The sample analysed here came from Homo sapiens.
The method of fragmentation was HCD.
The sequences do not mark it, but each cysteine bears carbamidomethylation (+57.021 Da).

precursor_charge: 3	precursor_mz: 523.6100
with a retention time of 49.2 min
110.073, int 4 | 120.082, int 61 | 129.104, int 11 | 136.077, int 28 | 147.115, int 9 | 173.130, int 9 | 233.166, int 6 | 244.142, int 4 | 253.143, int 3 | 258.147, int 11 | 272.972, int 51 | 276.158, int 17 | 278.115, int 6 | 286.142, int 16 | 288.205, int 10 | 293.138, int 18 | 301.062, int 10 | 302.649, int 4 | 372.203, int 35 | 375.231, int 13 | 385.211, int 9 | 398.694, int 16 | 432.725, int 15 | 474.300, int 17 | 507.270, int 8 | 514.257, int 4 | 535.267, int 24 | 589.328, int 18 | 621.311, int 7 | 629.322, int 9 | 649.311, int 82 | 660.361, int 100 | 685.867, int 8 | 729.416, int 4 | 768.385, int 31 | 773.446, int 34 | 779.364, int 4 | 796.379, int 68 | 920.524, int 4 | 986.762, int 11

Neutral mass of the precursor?
1567.808 Da, i.e. (m/z − 1.00728) × 3.

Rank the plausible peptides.
RSQYNFIADVVEK
Reliability: 99%
Runners-up: none found

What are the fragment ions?
immonium F at 120.082, y1-H2O at 129.104, immonium Y at 136.077, y1 at 147.115, b2 at 244.142, y2-H2O at 258.147, y2 at 276.158, int. YN at 278.115, int. ADV at 286.142, b3 at 372.203, y3 at 375.231, int. ADVV at 385.211, b6^2 at 398.694, y4 at 474.300, a4 at 507.270, b4 at 535.267, y5 at 589.328, b5 at 649.311, y6 at 660.361, a6 at 768.385, y7 at 773.446, b6 at 796.379, y8 at 920.524

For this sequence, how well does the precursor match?
Taking 523.6071 as the calculated m/z, the error equals +5.5 ppm.

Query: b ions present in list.
b2, b3, b4, b5 and b6.

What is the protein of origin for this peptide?
Serine protease HTRA2, mitochondrial (HTRA2, O43464), residues 144 to 156.

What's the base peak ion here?
The identity of the m/z 660.361 peak is y6: the last 6 residues (ADVVEK), charge 1+.